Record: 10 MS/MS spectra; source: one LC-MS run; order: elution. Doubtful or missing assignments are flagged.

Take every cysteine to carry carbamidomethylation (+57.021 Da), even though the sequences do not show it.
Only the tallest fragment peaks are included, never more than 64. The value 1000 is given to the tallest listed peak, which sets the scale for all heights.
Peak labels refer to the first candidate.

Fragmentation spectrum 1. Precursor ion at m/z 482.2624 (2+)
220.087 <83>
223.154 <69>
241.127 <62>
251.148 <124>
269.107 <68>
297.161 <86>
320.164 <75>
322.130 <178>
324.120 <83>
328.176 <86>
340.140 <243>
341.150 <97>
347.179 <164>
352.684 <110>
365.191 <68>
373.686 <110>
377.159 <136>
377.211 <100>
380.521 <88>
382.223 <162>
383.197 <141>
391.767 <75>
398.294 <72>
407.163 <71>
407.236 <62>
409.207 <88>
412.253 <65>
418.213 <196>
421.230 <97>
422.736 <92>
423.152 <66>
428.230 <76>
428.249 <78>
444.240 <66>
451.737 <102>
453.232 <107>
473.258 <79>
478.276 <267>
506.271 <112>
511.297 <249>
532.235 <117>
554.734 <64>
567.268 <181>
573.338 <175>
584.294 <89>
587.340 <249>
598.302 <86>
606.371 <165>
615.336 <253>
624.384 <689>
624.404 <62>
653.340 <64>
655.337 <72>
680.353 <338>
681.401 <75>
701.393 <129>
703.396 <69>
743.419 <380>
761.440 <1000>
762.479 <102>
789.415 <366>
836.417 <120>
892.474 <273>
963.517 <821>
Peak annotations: [(322.130, "b3-H2O"), (340.140, "b3"), (365.191, "internal-HIN"), (409.207, "b7^2"), (453.232, "b4"), (473.258, "p-H2O^2"), (478.276, "internal-HINL"), (511.297, "y4"), (567.268, "b5"), (624.384, "y5"), (680.353, "b6"), (761.440, "y6"), (892.474, "y7"), (963.517, "p")]
ID: AMHINLHK [99%]
Mods: none
Backbone bonds with an ion: 7 of 7
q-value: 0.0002
Taxon: Caulobacter vibrioides

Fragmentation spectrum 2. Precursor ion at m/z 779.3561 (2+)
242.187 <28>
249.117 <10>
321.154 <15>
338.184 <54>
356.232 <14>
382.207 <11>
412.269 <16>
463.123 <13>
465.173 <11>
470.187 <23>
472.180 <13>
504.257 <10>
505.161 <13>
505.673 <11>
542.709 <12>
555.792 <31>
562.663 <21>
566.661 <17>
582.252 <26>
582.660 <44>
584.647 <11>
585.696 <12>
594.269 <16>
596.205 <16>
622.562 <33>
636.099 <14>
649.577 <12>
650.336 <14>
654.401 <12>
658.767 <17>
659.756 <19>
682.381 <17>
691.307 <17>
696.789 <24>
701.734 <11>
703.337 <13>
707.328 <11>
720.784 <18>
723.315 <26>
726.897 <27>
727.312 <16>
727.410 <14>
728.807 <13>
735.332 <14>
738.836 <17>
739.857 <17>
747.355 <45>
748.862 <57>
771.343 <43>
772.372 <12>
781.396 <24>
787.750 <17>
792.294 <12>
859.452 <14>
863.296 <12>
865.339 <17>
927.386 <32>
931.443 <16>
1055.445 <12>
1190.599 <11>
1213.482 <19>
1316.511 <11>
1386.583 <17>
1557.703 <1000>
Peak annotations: [(242.187, "b2"), (321.154, "y2-NH3"), (338.184, "y2"), (356.232, "b3"), (582.252, "y4"), (658.767, "y10^2"), (747.355, "p-CH4SO^2"), (927.386, "y7"), (1055.445, "y8"), (1316.511, "y10"), (1557.703, "p")]
ID: LKNM(ox)QDMVEDYR [70%]

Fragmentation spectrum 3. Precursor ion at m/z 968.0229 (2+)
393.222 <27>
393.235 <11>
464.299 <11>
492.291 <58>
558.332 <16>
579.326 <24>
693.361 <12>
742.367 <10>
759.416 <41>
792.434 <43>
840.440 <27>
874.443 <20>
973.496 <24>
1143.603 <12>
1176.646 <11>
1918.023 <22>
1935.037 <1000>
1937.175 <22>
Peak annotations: [(393.222, "b4"), (464.299, "a5"), (492.291, "b5"), (558.332, "y5"), (579.326, "b6"), (693.361, "b7"), (742.367, "y7-NH3"), (759.416, "y7"), (792.434, "b8"), (840.440, "y16^2"), (874.443, "y8"), (973.496, "y9"), (1143.603, "y11"), (1176.646, "b12"), (1935.037, "p")]
ID: AALHVSNVAVVDSNGKPTR [99%]
Mods: none
Backbone bonds with an ion: 10 of 18
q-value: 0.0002
Taxon: Caulobacter vibrioides

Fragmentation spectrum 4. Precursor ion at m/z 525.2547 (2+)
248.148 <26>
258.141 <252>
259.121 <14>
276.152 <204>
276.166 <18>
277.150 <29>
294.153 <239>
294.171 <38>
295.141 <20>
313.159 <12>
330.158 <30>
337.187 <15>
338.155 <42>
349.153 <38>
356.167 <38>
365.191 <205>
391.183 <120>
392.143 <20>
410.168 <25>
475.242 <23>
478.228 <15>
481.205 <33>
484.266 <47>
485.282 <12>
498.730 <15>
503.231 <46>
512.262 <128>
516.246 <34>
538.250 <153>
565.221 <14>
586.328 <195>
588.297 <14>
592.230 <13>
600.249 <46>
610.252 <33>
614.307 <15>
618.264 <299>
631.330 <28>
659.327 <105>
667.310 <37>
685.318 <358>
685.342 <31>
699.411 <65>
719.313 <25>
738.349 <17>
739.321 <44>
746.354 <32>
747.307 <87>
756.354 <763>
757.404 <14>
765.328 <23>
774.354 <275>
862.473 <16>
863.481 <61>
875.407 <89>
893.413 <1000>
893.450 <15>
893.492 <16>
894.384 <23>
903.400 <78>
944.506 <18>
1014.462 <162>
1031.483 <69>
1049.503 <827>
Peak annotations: [(258.141, "y2-H2O"), (276.152, "y2"), (294.153, "b3"), (295.141, "internal-FF"), (365.191, "b4"), (391.183, "y3"), (392.143, "internal-FDE"), (410.168, "internal-FFD"), (481.205, "internal-AFFD"), (484.266, "a5"), (512.262, "b5"), (516.246, "p-H2O^2"), (538.250, "y4"), (631.330, "a6"), (659.327, "b6"), (667.310, "y5-H2O"), (685.318, "y5"), (738.349, "y6-H2O"), (739.321, "y6-NH3"), (756.354, "y6"), (774.354, "b7"), (875.407, "y7-H2O"), (893.413, "y7"), (903.400, "b8"), (1049.503, "p")]
ID: GVHAFFDEK [99%]
Mods: none
Backbone bonds with an ion: 7 of 8
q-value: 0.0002
Taxon: Caulobacter vibrioides

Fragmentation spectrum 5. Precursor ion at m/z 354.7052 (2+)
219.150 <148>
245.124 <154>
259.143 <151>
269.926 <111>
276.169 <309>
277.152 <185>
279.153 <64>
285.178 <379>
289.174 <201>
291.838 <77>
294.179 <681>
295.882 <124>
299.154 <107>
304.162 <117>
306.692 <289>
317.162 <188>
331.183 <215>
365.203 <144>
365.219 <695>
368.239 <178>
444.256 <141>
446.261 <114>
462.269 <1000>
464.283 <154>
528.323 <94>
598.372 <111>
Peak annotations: none
ID: none found

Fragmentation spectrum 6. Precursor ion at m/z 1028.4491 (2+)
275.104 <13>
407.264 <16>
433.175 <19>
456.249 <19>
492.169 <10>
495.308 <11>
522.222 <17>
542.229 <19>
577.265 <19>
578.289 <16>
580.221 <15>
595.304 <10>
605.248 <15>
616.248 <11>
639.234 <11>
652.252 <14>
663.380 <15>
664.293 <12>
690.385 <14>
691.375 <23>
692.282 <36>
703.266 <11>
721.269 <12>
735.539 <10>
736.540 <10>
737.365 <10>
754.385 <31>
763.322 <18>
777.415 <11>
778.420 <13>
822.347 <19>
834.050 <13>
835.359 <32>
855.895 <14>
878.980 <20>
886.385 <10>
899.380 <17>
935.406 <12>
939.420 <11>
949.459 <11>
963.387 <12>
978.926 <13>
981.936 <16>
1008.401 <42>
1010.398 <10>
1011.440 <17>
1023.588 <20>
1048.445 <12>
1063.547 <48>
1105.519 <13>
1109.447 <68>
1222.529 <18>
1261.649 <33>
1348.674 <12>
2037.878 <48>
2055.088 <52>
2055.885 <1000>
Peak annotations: [(522.222, "y4"), (605.248, "b6"), (664.293, "a7"), (692.282, "b7"), (763.322, "b8"), (822.347, "y7"), (963.387, "y19-NH3^2"), (1008.401, "y9"), (1105.519, "b12"), (1109.447, "y10"), (1222.529, "y11"), (2055.885, "p")]
ID: IGDGFDSAALTGEDNADTMR [90%]
Mods: none
Backbone bonds with an ion: 9 of 19
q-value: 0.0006
Taxon: Caulobacter vibrioides

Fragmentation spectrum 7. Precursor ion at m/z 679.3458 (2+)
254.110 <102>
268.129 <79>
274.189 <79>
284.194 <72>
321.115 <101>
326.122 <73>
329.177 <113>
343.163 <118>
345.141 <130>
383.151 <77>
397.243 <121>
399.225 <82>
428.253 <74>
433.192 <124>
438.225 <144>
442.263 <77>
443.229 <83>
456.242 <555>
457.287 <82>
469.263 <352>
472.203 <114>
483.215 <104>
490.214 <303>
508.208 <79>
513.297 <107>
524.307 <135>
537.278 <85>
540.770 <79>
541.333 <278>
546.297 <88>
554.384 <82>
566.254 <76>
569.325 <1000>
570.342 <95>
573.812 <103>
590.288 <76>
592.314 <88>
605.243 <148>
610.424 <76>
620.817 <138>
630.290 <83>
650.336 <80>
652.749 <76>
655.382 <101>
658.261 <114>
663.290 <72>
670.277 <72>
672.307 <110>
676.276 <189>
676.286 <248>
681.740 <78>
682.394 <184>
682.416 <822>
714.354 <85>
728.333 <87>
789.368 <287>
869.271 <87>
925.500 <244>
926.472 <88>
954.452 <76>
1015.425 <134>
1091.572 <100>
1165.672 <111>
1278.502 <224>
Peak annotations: [(284.194, "b3"), (343.163, "internal-VAGD"), (399.225, "internal-GDII"), (428.253, "a5"), (433.192, "y4"), (456.242, "b5"), (472.203, "y5-H2O"), (490.214, "y5"), (541.333, "a6"), (569.325, "b6"), (605.243, "y6"), (658.261, "y7-H2O"), (676.276, "y7"), (682.416, "b7"), (789.368, "y8"), (925.500, "b10"), (1091.572, "b12-H2O")]
ID: IVAGDIIADGPSTE [99%]
Mods: none
Backbone bonds with an ion: 7 of 13
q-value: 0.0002
Taxon: Caulobacter vibrioides

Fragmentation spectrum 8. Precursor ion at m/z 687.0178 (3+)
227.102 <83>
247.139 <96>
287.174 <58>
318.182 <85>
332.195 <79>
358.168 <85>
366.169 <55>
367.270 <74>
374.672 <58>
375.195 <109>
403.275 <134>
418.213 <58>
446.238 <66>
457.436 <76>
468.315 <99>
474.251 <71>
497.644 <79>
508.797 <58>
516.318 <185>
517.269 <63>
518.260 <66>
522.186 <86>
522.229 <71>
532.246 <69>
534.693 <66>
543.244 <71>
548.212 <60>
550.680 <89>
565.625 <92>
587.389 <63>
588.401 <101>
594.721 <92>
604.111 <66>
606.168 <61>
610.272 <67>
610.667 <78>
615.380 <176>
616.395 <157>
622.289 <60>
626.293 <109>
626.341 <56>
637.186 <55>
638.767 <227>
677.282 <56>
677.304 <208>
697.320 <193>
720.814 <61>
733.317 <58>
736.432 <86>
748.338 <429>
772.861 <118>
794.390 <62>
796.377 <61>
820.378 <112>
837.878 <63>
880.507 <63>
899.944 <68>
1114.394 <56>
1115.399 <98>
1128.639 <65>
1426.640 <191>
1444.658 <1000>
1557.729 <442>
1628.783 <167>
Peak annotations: [(247.139, "b2"), (318.182, "b3"), (332.195, "internal-FAL"), (358.168, "y3-NH3"), (374.672, "y7^2"), (375.195, "y3"), (446.238, "y4"), (517.269, "y5"), (522.229, "y10-H2O^2"), (587.389, "a6"), (615.380, "b6"), (677.304, "y6"), (748.338, "y7"), (1426.640, "y14-H2O"), (1444.658, "y14"), (1557.729, "y15"), (1628.783, "y16")]
ID: VFALALPATNQNAACAAAER [99%]
Mods: only the fixed ones
Backbone bonds with an ion: 10 of 19
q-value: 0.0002
Taxon: Caulobacter vibrioides

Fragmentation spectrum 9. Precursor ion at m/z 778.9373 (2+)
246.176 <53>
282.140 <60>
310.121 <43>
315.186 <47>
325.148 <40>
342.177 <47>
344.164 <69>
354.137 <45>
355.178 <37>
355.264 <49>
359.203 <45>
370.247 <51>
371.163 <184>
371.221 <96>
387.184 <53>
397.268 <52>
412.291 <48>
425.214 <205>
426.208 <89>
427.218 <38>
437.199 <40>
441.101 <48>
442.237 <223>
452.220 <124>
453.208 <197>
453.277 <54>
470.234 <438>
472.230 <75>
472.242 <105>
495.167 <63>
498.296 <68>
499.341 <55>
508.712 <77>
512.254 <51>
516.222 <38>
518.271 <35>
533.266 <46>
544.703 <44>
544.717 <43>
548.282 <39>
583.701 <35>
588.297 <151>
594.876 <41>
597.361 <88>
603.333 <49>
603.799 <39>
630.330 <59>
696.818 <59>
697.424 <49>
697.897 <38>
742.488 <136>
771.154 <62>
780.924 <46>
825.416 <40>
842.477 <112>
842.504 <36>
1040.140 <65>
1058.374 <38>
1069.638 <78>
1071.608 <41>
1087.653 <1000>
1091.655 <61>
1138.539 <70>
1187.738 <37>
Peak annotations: [(246.176, "y2"), (342.177, "internal-NQV"), (354.137, "b4-NH3"), (371.163, "b4"), (442.237, "a5"), (452.220, "b5-H2O"), (453.208, "b5-NH3"), (470.234, "b5"), (742.488, "y7"), (1069.638, "y10-H2O"), (1087.653, "y10")]
ID: AGNQVPTFGNLVLVK [70%]

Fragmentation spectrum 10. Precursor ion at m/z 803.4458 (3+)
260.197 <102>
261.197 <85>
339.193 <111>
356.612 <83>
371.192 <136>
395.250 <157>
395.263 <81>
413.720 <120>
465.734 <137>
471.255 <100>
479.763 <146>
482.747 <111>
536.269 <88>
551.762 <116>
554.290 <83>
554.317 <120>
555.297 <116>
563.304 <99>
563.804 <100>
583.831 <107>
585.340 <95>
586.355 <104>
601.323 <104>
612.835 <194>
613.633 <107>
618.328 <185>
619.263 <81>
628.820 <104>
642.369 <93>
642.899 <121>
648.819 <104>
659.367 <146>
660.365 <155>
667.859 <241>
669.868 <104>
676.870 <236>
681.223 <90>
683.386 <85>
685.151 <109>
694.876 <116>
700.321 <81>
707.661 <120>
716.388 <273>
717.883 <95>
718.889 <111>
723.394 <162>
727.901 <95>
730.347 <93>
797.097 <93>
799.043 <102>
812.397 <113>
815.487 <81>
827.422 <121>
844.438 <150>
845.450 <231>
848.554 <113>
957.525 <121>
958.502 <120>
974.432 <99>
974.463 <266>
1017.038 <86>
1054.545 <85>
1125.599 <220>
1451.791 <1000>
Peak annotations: [(260.197, "y2"), (395.263, "internal-PVVV"), (413.720, "y8-H2O^2"), (583.831, "y11-H2O^2"), (642.369, "y12^2"), (659.367, "y6"), (683.386, "y13-NH3^2"), (716.388, "y7"), (812.397, "b8-H2O"), (827.422, "y8-NH3"), (844.438, "y8"), (957.525, "y9"), (1125.599, "b11"), (1451.791, "b14")]
ID: LVGQMTAEPVVVQVLQGDNAVLK [90%]
Mods: none
Backbone bonds with an ion: 6 of 22
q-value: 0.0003
Taxon: Caulobacter vibrioides

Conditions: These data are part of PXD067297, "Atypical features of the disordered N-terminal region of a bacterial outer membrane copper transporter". The sample under study is from Caulobacter vibrioides NA1000. Experimental condition: strain: NA1000; medium: PYE. The protein sample was treated with trypsin for digestion. The mass spectrometer used for acquisition was timsTOF Pro.